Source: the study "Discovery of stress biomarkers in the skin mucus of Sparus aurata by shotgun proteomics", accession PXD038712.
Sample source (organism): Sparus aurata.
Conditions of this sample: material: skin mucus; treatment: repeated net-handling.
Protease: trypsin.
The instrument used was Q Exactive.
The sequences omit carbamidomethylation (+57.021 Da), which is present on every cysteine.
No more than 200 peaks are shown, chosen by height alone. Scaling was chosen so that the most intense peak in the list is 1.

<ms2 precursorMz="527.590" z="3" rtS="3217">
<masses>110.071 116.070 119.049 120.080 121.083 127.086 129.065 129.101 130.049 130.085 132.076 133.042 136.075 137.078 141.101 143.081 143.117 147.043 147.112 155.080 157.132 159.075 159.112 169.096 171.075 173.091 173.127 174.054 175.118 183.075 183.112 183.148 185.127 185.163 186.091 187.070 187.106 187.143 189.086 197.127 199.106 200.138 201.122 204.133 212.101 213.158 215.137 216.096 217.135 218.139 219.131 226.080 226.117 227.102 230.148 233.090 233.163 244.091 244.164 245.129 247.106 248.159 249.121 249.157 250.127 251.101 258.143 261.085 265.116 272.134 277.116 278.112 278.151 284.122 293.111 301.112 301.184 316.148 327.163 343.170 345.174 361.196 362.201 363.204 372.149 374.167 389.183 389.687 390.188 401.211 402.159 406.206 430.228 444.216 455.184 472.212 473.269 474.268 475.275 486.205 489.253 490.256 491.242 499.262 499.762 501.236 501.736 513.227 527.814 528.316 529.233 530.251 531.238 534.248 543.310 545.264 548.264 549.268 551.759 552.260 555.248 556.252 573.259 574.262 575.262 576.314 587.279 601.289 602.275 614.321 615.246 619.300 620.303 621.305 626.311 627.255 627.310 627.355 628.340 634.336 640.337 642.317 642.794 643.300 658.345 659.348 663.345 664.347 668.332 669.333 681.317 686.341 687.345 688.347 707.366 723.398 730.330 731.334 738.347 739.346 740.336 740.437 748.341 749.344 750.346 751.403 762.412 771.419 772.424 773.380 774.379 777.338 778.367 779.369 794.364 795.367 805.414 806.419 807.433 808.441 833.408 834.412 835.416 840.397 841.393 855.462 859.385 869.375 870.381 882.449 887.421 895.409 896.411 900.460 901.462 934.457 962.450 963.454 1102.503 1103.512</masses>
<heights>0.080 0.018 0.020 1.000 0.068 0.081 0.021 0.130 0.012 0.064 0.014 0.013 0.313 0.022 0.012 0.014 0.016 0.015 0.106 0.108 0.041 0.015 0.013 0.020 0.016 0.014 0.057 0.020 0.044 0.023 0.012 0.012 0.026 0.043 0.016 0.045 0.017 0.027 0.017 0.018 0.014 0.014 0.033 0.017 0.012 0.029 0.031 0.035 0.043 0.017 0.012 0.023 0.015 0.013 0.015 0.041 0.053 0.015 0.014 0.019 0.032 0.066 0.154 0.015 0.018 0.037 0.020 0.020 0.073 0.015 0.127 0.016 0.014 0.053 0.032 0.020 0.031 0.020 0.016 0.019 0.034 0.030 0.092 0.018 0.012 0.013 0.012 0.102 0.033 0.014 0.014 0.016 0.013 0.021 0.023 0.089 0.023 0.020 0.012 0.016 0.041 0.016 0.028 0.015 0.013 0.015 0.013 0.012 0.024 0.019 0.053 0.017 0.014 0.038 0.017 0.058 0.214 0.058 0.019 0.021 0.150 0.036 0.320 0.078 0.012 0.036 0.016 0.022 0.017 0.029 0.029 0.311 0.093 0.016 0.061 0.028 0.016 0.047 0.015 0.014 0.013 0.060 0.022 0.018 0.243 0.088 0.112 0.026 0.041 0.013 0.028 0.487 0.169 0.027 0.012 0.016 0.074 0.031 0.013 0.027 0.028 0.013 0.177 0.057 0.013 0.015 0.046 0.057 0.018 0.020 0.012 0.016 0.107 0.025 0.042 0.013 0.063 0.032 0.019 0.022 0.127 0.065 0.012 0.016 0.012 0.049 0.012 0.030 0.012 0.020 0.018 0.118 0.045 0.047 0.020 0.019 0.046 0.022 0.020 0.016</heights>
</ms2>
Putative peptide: RDAETLFEAGENTK, 99%
Calculated mass: 1579.7478 Da
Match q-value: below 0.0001
Neutral mass: 1579.748 Da
Assignments:
m/z 116.070: y2-NH3^2+
m/z 120.080: immonium F
m/z 121.083: immonium F M+1
m/z 129.065: int. AG
m/z 129.101: y1-H2O
m/z 130.085: y1-NH3
m/z 147.112: y1
m/z 159.075: int. DA-CO
m/z 173.091: y3-NH3^2+
m/z 187.070: int. DA
m/z 187.143: int. TL-CO
m/z 197.127: int. TL-H2O
m/z 215.137: int. TL
m/z 216.096: int. NT
m/z 226.080: int. EN-H2O
m/z 230.148: y2-H2O
m/z 244.091: int. EN
m/z 248.159: y2
m/z 249.121: int. FE-CO
m/z 250.127: int. FE-CO M+1
m/z 272.134: b2
m/z 277.116: int. FE
m/z 301.112: int. GEN
m/z 343.170: b3
m/z 345.174: y3-NH3
m/z 362.201: y3
m/z 363.204: y3 M+1
m/z 372.149: int. AGEN
m/z 402.159: int. GENT
m/z 444.216: a4
m/z 455.184: b4-NH3
m/z 472.212: b4
m/z 491.242: y4
m/z 530.251: y5-H2O
m/z 531.238: y5-NH3
m/z 545.264: a5
m/z 548.264: y5
m/z 549.268: y5 M+1
m/z 555.248: b5-H2O
m/z 556.252: b5-H2O M+1
m/z 573.259: b5
m/z 574.262: b5 M+1
m/z 575.262: b5 M+2
m/z 601.289: y6-H2O
m/z 602.275: y6-NH3
m/z 619.300: y6
m/z 620.303: y6 M+1
m/z 621.305: y6 M+2
m/z 658.345: a6
m/z 659.348: a6 M+1
m/z 668.332: b6-H2O
m/z 669.333: b6-H2O M+1
m/z 686.341: b6
m/z 687.345: b6 M+1
m/z 688.347: b6 M+2
m/z 730.330: y7-H2O
m/z 731.334: y7-H2O M+1
m/z 748.341: y7
m/z 749.344: y7 M+1
m/z 750.346: y7 M+2
m/z 805.414: a7
m/z 806.419: a7 M+1
m/z 833.408: b7
m/z 834.412: b7 M+1
m/z 835.416: b7 M+2
m/z 895.409: y8
m/z 896.411: y8 M+1
m/z 934.457: a8
m/z 962.450: b8
m/z 963.454: b8 M+1